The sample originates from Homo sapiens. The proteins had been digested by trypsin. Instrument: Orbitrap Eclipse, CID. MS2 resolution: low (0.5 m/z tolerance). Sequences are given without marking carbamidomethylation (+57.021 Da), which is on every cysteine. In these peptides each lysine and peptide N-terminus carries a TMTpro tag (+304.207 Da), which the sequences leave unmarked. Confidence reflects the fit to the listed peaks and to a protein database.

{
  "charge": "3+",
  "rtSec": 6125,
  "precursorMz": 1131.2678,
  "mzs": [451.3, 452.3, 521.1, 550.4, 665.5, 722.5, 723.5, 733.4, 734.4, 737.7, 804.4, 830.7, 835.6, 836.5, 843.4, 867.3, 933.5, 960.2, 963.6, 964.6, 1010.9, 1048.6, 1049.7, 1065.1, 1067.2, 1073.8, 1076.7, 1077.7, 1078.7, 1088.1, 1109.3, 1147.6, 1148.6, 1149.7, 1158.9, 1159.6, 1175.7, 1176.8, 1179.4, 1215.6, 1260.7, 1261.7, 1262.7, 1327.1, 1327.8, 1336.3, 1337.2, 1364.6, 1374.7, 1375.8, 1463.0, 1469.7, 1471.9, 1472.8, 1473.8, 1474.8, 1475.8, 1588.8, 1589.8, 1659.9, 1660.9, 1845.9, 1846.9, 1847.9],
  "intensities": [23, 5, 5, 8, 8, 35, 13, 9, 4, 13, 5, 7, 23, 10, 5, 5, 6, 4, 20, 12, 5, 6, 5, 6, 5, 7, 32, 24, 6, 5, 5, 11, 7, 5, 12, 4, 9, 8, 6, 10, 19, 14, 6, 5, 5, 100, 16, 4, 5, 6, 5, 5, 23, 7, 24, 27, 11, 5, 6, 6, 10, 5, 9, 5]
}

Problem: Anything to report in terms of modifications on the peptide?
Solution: None.

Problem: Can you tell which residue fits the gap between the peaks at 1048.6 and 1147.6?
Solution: The spacing of 99.0 matches valine (V), whose residue mass is 99.1.

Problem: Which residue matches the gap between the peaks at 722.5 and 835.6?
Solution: Gap of 113.1 observed, consistent with residue mass 113.1 for leucine or isoleucine (L/I).

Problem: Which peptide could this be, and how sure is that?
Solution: {"EEAVAEDVLNVDAWQDGAVLQIGDVK": "99%"}

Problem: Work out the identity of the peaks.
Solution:
451.3: y1
550.4: y2
665.5: y3
722.5: y4
835.6: y5
963.6: y6
1076.7: y7
1175.7: y8
960.2: y15++
733.4: b4
804.4: b5
933.5: b6
1048.6: b7
1147.6: b8
1260.7: b9
1374.7: b10
1473.8: b11
737.7: b11++
1588.8: b12
1659.9: b13
830.7: b13++
1845.9: b14
1158.9: b19++
1215.6: b20++
452.3: y1 isotope
723.5: y4 isotope
734.4: b4 isotope
836.5: y5 isotope
964.6: y6 isotope
1049.7: b7 isotope
1077.7: y7 isotope
1148.6: b8 isotope
1176.8: y8 isotope
1261.7: b9 isotope
1589.8: b12 isotope

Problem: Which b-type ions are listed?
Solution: b4, b5, b6, b7, b8, b9, b10, b11, b12, b13, b14, b19 and b20.

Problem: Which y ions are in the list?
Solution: y1, y2, y3, y4, y5, y6, y7, y8 and y15.

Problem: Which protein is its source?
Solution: 2',5'-phosphodiesterase 12 (PDE12, Q6L8Q7), residues 129 to 154.

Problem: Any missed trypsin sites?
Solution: Count: 0.